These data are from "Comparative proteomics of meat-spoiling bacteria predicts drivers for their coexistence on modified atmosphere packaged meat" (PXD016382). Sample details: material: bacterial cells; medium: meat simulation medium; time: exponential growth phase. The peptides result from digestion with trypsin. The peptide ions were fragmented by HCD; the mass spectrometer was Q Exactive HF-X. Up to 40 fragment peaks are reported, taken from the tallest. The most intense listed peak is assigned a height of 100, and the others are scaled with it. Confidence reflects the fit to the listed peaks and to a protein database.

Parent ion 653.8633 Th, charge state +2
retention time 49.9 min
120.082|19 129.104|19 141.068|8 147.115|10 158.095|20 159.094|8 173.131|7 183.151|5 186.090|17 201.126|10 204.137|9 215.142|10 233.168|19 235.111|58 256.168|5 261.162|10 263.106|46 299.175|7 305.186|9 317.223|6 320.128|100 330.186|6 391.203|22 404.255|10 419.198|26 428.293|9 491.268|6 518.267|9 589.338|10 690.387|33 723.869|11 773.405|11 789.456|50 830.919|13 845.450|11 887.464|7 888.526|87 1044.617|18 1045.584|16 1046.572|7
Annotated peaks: immonium F at 120.08, y1-H2O+ at 129.10, y1+ at 147.12, internal-NA-CO at 158.10, internal-VT-CO at 173.13, internal-NA at 186.09, internal-VT at 201.13, a2+ at 235.11, internal-GVV at 256.17, b2+ at 263.11, y3+ at 317.22, b3+ at 320.13, a4+ at 391.20, y4+ at 404.26, b4+ at 419.20, b5+ at 518.27, y6+ at 589.34, y7+ at 690.39, y8+ at 789.46, y9+ at 888.53, y11+ at 1044.62
Assignment: DFGVVVTNASGLK
Assignment confidence: 0.99
Modified residues: none; Elemental formula: C58H95N15O19; Theoretical neutral mass: 1305.6929 Da; Precursor mass error: +14.7 ppm; Matched intensity: 76%; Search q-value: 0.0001; Order not shown by the fragments: D1-F2, N8-A9, G11-L12